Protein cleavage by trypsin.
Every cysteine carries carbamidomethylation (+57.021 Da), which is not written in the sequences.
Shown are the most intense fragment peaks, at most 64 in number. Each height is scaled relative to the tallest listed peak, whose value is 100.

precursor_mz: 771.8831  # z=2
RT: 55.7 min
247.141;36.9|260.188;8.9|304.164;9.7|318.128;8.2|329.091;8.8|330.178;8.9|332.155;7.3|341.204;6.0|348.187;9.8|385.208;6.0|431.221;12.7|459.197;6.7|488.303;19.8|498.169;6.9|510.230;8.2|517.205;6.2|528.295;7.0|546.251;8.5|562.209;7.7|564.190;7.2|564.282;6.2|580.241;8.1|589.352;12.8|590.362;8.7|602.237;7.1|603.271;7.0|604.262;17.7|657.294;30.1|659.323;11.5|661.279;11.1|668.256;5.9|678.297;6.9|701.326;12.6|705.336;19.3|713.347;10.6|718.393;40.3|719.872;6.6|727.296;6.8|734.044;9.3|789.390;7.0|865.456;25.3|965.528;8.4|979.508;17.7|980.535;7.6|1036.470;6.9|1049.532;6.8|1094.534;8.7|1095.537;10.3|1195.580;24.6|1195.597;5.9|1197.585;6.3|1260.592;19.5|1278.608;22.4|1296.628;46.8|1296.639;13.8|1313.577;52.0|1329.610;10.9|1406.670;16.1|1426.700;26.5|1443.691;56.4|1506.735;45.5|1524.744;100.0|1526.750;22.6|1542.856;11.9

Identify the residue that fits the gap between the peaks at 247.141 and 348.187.
The gap amounts to 101.046; the matching residue is threonine (T) at residue mass 101.048.

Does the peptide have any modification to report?
Modifications to report: none.

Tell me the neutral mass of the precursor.
1541.752 Da, from (m/z − 1.00728) × 2.

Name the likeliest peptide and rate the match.
VFTTDNFETEVLK 0.99

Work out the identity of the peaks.
247.14 [b2] | 318.13 [int(TTD)] | 330.18 [b3-H2O] | 348.19 [b3] | 431.22 [b4-H2O] | 488.30 [y4] | 546.25 [b5-H2O] | 589.35 [y5] | 661.28 [b6-NH3] | 678.30 [b6] | 713.35 [y12-H2O^2+] | 718.39 [y6] | 865.46 [y7] | 979.51 [y8] | 1094.53 [y9] | 1095.54 [y9 iso1] | 1195.58 [y10] | 1278.61 [y11-H2O] | 1296.63 [y11] | 1426.70 [y12-NH3] | 1443.69 [y12]